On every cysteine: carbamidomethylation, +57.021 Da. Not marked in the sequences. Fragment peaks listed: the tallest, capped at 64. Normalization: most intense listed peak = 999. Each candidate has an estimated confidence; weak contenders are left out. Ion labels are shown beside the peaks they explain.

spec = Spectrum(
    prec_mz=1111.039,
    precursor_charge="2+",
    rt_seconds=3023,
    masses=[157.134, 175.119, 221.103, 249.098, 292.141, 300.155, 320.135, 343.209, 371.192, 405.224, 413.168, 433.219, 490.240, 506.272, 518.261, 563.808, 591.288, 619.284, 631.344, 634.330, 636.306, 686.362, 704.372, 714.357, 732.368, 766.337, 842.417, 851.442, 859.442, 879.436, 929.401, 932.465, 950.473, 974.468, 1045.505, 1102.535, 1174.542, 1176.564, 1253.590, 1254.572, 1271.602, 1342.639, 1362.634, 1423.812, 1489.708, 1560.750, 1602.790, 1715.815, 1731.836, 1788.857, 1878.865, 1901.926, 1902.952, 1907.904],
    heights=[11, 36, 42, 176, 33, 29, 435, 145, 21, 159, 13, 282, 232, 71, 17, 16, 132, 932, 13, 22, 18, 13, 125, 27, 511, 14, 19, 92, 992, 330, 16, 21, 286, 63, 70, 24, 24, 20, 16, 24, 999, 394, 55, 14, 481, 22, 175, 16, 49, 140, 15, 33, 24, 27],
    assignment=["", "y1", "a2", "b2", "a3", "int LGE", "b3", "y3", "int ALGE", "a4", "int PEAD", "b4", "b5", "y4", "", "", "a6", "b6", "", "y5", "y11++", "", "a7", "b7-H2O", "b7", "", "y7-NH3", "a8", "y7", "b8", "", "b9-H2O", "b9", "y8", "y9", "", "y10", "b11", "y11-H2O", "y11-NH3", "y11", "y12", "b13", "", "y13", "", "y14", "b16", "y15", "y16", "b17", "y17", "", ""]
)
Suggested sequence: [-17.0265]-QHALGEIFAPEADPQQYPAR (almost certain, 99%)
Molecular formula: C100H145N27O31
Monoisotopic mass: 2220.0600 Da
Matched intensity: 97%
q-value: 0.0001

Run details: Source species: Synechocystis sp. PCC 6803 substr. GT-I. Sample details: strain: PCC 6803 substrain GT-I; material: cells; medium: BG-11; setting: turbidostat photobioreactor, artificial day-night light regime, 7% CO2. enzyme=trypsin. Instrument and fragmentation method: Q Exactive HF, HCD.